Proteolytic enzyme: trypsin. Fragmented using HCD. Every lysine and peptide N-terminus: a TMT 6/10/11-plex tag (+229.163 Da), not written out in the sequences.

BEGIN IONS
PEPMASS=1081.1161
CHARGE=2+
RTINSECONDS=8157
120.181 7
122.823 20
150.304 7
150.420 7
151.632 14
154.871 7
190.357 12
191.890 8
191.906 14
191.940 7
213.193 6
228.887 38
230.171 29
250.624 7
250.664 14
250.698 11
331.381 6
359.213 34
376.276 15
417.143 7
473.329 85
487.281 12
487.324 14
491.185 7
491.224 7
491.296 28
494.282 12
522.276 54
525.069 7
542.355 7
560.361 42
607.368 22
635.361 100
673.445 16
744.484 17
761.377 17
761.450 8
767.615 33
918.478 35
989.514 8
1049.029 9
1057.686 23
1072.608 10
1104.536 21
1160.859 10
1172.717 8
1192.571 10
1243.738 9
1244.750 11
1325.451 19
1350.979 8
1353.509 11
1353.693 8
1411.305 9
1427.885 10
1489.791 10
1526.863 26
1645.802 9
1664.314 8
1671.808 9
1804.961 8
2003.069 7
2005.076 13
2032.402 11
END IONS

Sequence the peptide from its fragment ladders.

The precursor m/z of 1081.1161 at charge 2+ translates to a neutral mass of 2160.218 Da.

y ions, from the C-terminus, starting at water plus a proton (19.018):
y1 376.276: +357.258 = K(+229.16)
y2 473.329: +97.053 = P
y3 560.361: +87.032 = S
y4 673.445: +113.084 = L/I
y5 744.484: +71.039 = A
y(n) 1057.686: +313.202 = a stretch of undetermined residues
y(n) 1172.717: +115.031 = maybe D
y(n) 1243.738: +71.021 = A
y(n) 1526.863: +283.125 = a gap that may be P + W (this step gives no order)
Subtract the last y ion from the whole peptide (MH+): 634.36 = a stretch of undetermined residues

Series: b; read from: N-terminus; start: a proton (1.007):
b1 359.213: +358.206 = E with the terminal +229.16
b2 522.276: +163.063 = Y
b3 635.361: +113.085 = L/I
b(n) 918.478: +283.117 = a gap that may be P + W (this step gives no order)
b(n) 989.514: +71.036 = A
b(n) 1104.536: +115.022 = maybe D

That gives EYL<gap 283.117>A<gap 115.022><gap 313.202>ALSPK; these steps do not settle the rest. Any L could be I.

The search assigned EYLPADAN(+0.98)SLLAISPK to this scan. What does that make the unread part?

PAD accounts for the 283.117 gap (calc. 283.117).
N(+0.98) accounts for the 115.022 gap (calc. 115.027).
SLL accounts for the 313.202 gap (calc. 313.200).
The whole peptide comes to 2160.208 Da, against 2160.218 measured.

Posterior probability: 99%
Marked peaks: 376.276: y1; 473.329: y2; 560.361: y3; 673.445: y4; 744.484: y5; 1057.686: y8; 1172.717: y9; 1243.738: y10; 1526.863: y13; 359.213: b1; 522.276: b2; 635.361: b3; 918.478: b6; 989.514: b7; 1104.536: b8; 542.355: y3-H2O; 494.282: a2; 607.368: a3; 1072.608: parent-NH3^2; 230.171: whole tag; 1244.750: y10 iso1